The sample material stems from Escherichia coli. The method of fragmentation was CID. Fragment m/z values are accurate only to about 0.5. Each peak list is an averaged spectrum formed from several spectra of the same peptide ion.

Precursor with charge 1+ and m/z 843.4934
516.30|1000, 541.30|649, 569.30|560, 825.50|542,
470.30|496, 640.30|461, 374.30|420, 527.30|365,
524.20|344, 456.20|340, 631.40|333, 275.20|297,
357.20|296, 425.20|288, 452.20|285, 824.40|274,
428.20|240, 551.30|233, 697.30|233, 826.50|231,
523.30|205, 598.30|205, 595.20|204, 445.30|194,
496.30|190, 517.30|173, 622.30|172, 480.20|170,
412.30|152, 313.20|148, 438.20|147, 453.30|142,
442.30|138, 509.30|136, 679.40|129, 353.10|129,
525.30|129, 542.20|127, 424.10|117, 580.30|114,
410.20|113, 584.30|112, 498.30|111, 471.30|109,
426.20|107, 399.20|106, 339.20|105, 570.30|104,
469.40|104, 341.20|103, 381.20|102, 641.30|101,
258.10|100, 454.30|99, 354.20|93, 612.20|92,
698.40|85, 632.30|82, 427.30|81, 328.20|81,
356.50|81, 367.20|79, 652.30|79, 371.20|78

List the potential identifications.
VLDAAVAGK
Match confidence: 99%
Other possibilities: none

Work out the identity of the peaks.
y3 275.20
b3 328.20
a4 371.20
y4 374.30
b4-H2O 381.20
b4 399.20
a5 442.30
y5 445.30
b5-H2O 452.20
b5 470.30
b5 M+1 471.30
y6 516.30
y6 M+1 517.30
a6 541.30
b6-H2O 551.30
b6 569.30
b6 M+1 570.30
b7-H2O 622.30
y7 631.40
y7 M+1 632.30
b7 640.30
b7 M+1 641.30
b8-H2O 679.40
precursor-H2O 825.50

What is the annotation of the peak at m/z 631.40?
The ion observed at m/z 631.40 is y7. It represents the last 7 residues (DAAVAGK), charge 1+.

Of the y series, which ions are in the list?
y3, y4, y5, y6 and y7.